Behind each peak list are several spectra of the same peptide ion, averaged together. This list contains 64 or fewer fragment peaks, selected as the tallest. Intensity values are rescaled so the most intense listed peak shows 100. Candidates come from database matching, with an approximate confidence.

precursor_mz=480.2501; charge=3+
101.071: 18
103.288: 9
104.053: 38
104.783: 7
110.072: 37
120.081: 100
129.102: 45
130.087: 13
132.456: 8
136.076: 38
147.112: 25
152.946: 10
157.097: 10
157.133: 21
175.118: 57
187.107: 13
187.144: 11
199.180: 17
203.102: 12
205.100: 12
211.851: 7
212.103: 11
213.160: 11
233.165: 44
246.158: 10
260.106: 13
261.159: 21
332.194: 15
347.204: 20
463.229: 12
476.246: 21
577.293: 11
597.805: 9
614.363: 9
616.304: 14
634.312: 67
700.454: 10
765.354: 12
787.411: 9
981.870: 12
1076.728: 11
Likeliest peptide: FLALQTMGTETAR [99%]
Elemental formula: C62H103N17O20S
Theoretical neutral mass: 1437.7286 Da
Intensity explained: 54%
Bond coverage: 9 of 12
Residues whose order the peaks leave open: F1-L2, L4-T6
Interpreted peaks:
| m/z | ion |
|---|---|
| 101.071 | imm(Q) |
| 104.053 | imm(M) |
| 120.081 | imm(F) |
| 175.118 | y1 |
| 233.165 | a2 |
| 246.158 | y2 |
| 261.159 | b2 |
| 332.194 | b3 |
| 347.204 | y3 |
| 476.246 | y4 |
| 577.293 | y5 |
| 616.304 | y6-H2O |
| 634.312 | y6 |
| 765.354 | y7 |
| 787.411 | b7-H2O |

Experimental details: The analysed material came from Escherichia coli. Dissociation method: HCD.